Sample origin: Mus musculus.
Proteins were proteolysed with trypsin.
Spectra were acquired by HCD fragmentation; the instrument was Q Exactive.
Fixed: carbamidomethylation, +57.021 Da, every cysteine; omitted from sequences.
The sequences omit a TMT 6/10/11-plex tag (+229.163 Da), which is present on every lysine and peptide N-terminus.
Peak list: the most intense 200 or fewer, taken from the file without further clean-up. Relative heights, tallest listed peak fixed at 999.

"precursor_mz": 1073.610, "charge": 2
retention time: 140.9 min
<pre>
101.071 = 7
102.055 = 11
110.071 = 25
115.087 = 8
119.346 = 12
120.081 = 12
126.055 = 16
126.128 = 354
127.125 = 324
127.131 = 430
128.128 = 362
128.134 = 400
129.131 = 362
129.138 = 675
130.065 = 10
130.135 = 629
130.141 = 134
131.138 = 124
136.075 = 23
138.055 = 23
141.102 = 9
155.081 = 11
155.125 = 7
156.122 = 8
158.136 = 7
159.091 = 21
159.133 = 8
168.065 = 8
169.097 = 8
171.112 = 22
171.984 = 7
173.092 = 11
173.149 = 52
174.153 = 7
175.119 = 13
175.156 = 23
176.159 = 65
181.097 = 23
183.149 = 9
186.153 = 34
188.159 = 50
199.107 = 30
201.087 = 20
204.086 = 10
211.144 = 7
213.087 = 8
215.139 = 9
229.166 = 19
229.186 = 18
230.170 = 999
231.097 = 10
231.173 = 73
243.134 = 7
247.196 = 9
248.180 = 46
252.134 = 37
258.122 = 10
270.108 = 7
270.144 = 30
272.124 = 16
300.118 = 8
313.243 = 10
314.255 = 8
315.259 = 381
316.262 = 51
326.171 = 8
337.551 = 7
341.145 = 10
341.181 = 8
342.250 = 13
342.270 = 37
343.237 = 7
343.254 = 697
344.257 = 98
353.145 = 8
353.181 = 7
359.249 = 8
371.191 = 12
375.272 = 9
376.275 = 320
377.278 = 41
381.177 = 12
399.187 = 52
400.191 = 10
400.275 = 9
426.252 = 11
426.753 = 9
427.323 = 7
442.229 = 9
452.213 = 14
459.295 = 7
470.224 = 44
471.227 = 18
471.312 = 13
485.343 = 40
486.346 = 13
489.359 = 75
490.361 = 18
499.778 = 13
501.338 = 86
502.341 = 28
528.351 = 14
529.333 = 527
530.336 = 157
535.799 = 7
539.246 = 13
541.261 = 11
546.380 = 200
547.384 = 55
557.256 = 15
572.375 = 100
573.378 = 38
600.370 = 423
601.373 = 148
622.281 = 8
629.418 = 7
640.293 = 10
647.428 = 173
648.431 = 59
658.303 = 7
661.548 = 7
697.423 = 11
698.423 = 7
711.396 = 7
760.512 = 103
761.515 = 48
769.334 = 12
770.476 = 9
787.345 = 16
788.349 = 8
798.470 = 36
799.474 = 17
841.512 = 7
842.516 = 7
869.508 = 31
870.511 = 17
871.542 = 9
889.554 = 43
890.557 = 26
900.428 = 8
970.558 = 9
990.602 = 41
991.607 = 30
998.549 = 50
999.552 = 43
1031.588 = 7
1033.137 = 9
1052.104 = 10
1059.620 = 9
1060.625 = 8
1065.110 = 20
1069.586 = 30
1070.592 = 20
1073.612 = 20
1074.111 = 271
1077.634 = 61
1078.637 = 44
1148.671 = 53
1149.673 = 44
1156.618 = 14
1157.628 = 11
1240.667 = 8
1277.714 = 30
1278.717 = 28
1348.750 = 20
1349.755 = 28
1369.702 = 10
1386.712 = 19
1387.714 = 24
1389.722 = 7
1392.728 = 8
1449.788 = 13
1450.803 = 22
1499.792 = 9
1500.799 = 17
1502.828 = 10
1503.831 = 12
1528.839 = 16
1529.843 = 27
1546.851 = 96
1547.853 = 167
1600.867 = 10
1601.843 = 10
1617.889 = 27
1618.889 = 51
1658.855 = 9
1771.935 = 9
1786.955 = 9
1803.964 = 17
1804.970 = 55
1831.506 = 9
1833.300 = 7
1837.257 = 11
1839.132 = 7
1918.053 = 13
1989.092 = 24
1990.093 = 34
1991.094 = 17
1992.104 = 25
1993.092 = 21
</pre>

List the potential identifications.
IWAPTAEASTELTGLK
Reliability: 99%

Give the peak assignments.
immonium E 102.055
tag reporter 126.128
tag reporter 127.125
tag reporter 127.131
tag reporter 128.128
tag reporter 128.134
tag reporter 129.131
tag reporter 129.138
tag reporter 130.135
tag reporter 130.141
tag reporter 131.138
AP-CO internal 141.102
TA-H2O internal 155.081
immonium W 159.091
AP internal 169.097
GL internal 171.112
TA internal 173.092
PT-H2O internal 181.097
PT internal 199.107
AE internal 201.087
TE-H2O internal 213.087
LT internal 215.139
whole tag 230.170
TE internal 231.097
whole tag M+1 231.173
EL internal 243.134
APT-H2O internal 252.134
WA internal 258.122
APT internal 270.144
AEA internal 272.124
a1 315.259
a1 M+1 316.262
APTA internal 341.181
b1 343.254
b1 M+1 344.257
y1-NH3 359.249
y1 376.275
y1 M+1 377.278
PTAE internal 399.187
PTAE internal M+1 400.191
PTAEA internal 470.224
PTAEA internal M+1 471.227
y2 489.359
y2 M+1 490.361
a2 501.338
a2 M+1 502.341
b2 529.333
b2 M+1 530.336
y3 546.380
y3 M+1 547.384
PTAEAS internal 557.256
a3 572.375
a3 M+1 573.378
b3 600.370
b3 M+1 601.373
y4-H2O 629.418
y4 647.428
y4 M+1 648.431
b4 697.423
b4 M+1 698.423
y5 760.512
y5 M+1 761.515
a5 770.476
b5 798.470
b5 M+1 799.474
a6 841.512
a6 M+1 842.516
b6 869.508
b6 M+1 870.511
y6-H2O 871.542
y6 889.554
y6 M+1 890.557
a7 970.558
y7 990.602
y7 M+1 991.607
b7 998.549
b7 M+1 999.552
y8-H2O 1059.620
y8-H2O M+1 1060.625
b8 1069.586
b8 M+1 1070.592
precursor 2+ 1073.612
y8 1077.634
y8 M+1 1078.637
y9 1148.671
y9 M+1 1149.673
b9 1156.618
b9 M+1 1157.628
y10 1277.714
y10 M+1 1278.717
y11 1348.750
y11 M+1 1349.755
b11 1386.712
b11 M+1 1387.714
y12 1449.788
y12 M+1 1450.803
b12 1499.792
y13-H2O 1528.839
y13-H2O M+1 1529.843
y13 1546.851
y13 M+1 1547.853
y14 1617.889
y14 M+1 1618.889
y15-NH3 1786.955
y15 1803.964

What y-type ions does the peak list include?
y1, y2, y3, y4, y5, y6, y7, y8, y9, y10, y11, y12, y13, y14 and y15.